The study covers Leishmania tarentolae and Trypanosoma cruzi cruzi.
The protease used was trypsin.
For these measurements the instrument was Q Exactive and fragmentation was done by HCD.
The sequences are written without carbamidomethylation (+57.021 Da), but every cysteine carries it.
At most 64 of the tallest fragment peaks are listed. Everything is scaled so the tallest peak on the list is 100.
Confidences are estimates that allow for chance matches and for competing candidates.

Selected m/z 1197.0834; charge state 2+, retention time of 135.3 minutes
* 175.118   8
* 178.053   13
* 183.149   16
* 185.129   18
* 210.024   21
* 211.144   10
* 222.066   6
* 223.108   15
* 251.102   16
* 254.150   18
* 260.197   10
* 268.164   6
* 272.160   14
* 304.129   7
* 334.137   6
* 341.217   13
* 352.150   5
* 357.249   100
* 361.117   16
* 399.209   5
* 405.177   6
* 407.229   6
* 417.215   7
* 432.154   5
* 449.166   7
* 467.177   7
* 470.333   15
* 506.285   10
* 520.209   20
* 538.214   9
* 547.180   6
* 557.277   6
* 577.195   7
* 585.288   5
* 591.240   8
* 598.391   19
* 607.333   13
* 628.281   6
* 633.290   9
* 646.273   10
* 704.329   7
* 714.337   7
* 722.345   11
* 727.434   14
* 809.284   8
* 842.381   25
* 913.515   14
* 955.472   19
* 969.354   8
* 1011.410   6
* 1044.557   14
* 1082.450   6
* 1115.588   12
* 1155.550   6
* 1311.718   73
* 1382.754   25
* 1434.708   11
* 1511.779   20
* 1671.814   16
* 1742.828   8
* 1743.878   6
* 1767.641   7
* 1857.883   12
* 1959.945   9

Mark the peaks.
260.20 is y2+; 357.25 is y3+; 470.33 is y4+; 598.39 is y6+; 727.43 is y7+; 913.52 is y8+; 1044.56 is y9+; 1115.59 is y10+; 1311.72 is y12+; 1382.75 is y13+; 1511.78 is y14+; 1671.81 is y15+; 1857.88 is y17+; 185.13 is b2+; 272.16 is b3+; 722.35 is b7+; 1011.41 is b9+; 1082.45 is b10+; 254.15 is b3-H2O+; 417.22 is b4-H2O+; 633.29 is b6-H2O+; 704.33 is b7-H2O+; 183.15 is int(IP-CO); 211.14 is int(IP); 223.11 is int(SY-CO); 251.10 is int(SY); 268.16 is int(APV); 334.14 is int(SYT-H2O); 352.15 is int(SYT); 361.12 is int(ACE); 399.21 is int(PVAM); 432.15 is int(ACEA); 467.18 is int(SYTD); 585.29 is int(PVAMW)

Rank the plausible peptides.
1. IASYTDACEAPVAMWEGAIPLK [almost certain]

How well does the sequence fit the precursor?
The calculated m/z is 1197.0794, so the error is +3.3 ppm.

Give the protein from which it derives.
Small ribosomal subunit protein mS29 (LtaPh_1200400, A0A640KGW8, Leishmania tarentolae), residues 21 to 42.